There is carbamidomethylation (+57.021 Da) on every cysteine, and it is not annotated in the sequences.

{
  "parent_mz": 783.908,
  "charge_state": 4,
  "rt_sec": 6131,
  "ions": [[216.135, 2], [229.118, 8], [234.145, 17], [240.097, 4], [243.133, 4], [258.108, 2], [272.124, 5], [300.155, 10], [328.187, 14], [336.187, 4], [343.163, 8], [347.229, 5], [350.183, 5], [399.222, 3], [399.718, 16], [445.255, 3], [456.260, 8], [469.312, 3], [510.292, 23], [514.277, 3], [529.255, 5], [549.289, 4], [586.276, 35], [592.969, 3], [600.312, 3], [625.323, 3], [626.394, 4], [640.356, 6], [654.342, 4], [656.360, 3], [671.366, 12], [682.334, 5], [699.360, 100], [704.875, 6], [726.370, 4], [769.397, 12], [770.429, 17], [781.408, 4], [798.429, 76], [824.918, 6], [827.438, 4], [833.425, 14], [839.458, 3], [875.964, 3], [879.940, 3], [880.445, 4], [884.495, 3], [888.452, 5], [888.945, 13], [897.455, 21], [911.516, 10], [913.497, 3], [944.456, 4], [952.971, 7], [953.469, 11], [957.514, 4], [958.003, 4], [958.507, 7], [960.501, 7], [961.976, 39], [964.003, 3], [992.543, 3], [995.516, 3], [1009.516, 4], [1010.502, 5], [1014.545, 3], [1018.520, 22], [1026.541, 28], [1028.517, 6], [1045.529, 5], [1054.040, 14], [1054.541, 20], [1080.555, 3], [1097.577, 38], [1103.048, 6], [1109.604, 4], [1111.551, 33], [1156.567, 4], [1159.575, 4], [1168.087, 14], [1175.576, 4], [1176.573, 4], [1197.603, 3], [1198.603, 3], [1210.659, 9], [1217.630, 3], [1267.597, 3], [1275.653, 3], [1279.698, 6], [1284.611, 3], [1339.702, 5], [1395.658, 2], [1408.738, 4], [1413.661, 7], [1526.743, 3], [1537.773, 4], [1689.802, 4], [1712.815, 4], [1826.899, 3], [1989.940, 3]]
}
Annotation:
  216.135 y2-H2O
  229.118 int. LD
  234.145 y2
  240.097 int. EQ-H2O
  243.133 int. LE
  258.108 int. EQ
  300.155 int. LDA
  328.187 int. VLD
  347.229 y3
  350.183 b6++
  399.222 int. VLDA
  399.718 b7++
  456.260 b8++
  510.292 y4
  529.255 b4
  549.289 b10++
  586.276 b5
  625.323 y5
  640.356 y11++
  671.366 a6
  682.334 b6-NH3
  699.360 b6
  704.875 y12++
  726.370 y6
  769.397 y13++
  770.429 a7
  781.408 b7-NH3
  798.429 b7
  824.918 y14-NH3++
  833.425 y14++
  839.458 y7
  888.452 y15-H2O++
  888.945 y15-NH3++
  897.455 y15++
  911.516 b8
  952.971 y16-H2O++
  953.469 y16-NH3++
  961.976 y16++
  1009.516 b9-NH3
  1018.520 y17++
  1026.541 b9
  1045.529 y18-NH3++
  1054.040 y18++
  1054.541 y18++ isotope
  1080.555 b10-NH3
  1097.577 b10
  1109.604 y9
  1111.551 y19++
  1159.575 y20-NH3++
  1168.087 y20++
  1210.659 b11
  1217.630 y21++
  1279.698 y11
  1339.702 b12
  1408.738 y12
  1537.773 y13
Putative peptide: [Carbamyl]-RTPMGIVLDALEQQEEGINRLTDYISK [confident]
PTMs: carbamylation on the N-terminus
Intensity explained: 82%
Backbone bonds with an ion: 20 of 26
Taxon: Homo sapiens
Order taken from the database: R1-M4, G17-I18, N19-R20, S26-K27

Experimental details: Sample organism: Homo sapiens. Sample details: strain: U2OS; treatment: untreated; time: 0 h; extract: His10-SUMO-2 conjugate purification (denaturing). The peptides come from proteins digested with trypsin. Fragmentation type: HCD.